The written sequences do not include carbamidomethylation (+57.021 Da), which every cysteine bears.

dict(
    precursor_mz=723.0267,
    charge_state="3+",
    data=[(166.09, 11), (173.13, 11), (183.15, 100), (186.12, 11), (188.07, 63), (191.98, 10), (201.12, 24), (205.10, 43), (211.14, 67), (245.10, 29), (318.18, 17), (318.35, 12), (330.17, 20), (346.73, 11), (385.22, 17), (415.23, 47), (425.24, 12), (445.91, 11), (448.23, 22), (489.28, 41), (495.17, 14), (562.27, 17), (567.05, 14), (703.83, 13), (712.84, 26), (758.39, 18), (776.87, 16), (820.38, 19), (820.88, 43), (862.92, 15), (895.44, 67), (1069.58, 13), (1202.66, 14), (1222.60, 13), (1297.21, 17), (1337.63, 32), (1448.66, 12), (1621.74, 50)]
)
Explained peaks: 205.10 -> y1 +W | 318.18 -> y2 +I | 415.23 -> y3 +P | 186.12 -> b2 +KG | 385.22 -> b4 +QA | 758.39 -> b7 +PEF | 895.44 -> b8 +H | 448.23 -> b8(2+) | 562.27 -> b10(2+) +PM | 1222.60 -> b11 +V | 1337.63 -> b12 +D | 712.84 -> b13(2+) +S | 820.38 -> b15(2+) +QS | 703.83 -> b13-H2O(2+) | 1621.74 -> b15-H2O | 173.13 -> int(SL-CO) | 183.15 -> int(LP-CO) | 201.12 -> int(SL) | 211.14 -> int(LP)
Match: KGQAPEFHPMVDSQSLPIW, probability 0.99
Formula: C99H147N25O28S; Share of listed intensity explained: 62%; Bond coverage: 12 of 18; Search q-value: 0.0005; Measured neutral mass: 2166.058 Da; Residues whose order the peaks leave open: K1-G2, Q3-A4, P5-F7, P9-M10, Q14-S15

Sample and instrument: Species: Caenorhabditis elegans. Sample details: strain: syp-4::ha(ie29); gfp::cosa-1(meIs8); genotype: HA-tagged SYP-4, GFP-tagged COSA-1; material: meiotic nuclei from germline; time: young adult (48 hours after L1); medium: peptone-enriched nematode growth medium with E. coli OP50; treatment: bait: anti-HA antibody (SYP-4::HA); extract: anti-HA immunoprecipitation, in-gel digestion. Enzyme: chymotrypsin.